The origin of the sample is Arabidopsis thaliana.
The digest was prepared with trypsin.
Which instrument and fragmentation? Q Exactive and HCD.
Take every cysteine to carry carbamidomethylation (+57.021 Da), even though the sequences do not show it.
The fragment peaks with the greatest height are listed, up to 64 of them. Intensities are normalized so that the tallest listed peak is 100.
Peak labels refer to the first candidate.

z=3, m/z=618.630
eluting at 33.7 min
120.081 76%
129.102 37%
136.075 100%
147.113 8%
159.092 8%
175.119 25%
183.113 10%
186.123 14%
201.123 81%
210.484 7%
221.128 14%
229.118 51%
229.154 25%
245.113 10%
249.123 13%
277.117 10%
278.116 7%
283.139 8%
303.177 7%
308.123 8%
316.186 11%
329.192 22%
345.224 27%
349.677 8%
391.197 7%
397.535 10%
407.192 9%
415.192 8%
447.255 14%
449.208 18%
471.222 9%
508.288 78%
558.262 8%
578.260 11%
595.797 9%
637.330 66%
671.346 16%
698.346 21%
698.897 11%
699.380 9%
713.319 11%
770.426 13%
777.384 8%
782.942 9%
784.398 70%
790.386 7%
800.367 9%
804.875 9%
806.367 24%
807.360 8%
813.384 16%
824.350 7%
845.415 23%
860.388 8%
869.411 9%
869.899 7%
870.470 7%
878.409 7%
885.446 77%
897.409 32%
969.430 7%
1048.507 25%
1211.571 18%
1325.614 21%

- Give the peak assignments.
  {"120.081": "imm. F", "136.075": "imm. Y", "175.119": "y1", "186.123": "internal GK", "201.123": "a2", "221.128": "internal TF-28", "229.118": "b2", "249.123": "internal TF", "277.117": "internal FE", "278.116": "internal NY", "345.224": "y3", "415.192": "internal DGKN", "508.288": "y4", "637.330": "y5", "784.398": "y6", "804.875": "y13-17(2+)", "806.367": "b7", "813.384": "y13(2+)", "885.446": "y7", "969.430": "b8", "1048.507": "y8", "1211.571": "y9", "1325.614": "y10"}

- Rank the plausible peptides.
  VEDGKNYYTFEYGLR
Reliability: very strong, 99%

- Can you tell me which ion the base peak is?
  That's imm. Y at m/z 136.075, in other words the immonium ion of tyrosine.

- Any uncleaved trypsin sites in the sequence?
  The chain stayed uncut after K5, which makes 1.